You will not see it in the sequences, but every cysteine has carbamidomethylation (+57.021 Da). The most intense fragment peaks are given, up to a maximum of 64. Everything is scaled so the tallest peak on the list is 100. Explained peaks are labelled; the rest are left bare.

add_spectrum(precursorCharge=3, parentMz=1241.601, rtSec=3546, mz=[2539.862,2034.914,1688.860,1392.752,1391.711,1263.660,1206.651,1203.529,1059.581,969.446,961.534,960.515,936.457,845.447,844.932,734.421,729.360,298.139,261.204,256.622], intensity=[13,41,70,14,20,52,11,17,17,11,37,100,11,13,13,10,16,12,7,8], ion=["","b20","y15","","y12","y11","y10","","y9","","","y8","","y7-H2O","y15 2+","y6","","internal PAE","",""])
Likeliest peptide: AM[Oxidation]SDALNIPHGIGTYGADAYPAEQGFVPEAVFLER
Confidence in the match: 60%
Neutral mass: 3721.781 Da

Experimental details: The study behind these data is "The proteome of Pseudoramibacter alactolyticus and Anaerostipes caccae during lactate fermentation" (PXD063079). Species in the dataset: Anaerostipes caccae and Pseudoramibacter alactolyticus. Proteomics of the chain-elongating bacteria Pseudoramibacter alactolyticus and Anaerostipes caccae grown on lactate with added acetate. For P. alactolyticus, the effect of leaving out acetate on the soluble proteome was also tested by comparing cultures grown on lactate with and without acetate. Sample details: material: cells; time: mid-exponential phase. Protein digestion was performed with trypsin. The measurements used Q Exactive as the mass spectrometer and HCD for fragmentation.